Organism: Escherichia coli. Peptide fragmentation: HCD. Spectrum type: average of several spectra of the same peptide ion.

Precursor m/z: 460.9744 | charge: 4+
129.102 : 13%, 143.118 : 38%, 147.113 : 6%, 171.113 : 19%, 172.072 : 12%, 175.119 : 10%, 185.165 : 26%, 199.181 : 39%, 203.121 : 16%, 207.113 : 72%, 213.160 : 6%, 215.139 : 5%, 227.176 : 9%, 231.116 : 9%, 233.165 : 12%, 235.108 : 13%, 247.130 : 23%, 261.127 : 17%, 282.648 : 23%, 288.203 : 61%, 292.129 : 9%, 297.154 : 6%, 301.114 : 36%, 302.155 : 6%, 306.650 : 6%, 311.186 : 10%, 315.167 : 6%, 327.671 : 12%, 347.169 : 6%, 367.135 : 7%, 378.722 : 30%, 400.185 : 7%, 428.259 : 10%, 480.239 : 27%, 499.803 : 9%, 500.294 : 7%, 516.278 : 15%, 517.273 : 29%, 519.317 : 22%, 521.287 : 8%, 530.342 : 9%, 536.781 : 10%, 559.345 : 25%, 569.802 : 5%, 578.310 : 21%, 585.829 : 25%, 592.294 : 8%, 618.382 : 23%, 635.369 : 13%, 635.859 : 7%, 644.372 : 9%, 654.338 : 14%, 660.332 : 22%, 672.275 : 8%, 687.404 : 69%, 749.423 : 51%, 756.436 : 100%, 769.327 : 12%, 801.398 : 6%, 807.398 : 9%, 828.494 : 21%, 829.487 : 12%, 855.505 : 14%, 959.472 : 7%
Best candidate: HKDGMAEIGTFHGGDLR (90%)
Modified residues: none
Elemental formula: C78H121N25O25S
Intensity explained: 16%
Backbone bonds with an ion: 7 of 16
Annotated peaks: y2 (288.203) | y5 (517.273) | y9²⁺ (480.239) | y6 (654.338) | y6²⁺ (327.671) | b7 (769.327) | y10²⁺ (536.781) | y1 (175.119) | y11-H2O²⁺ (592.294) | y9 (959.472) | y7 (801.398)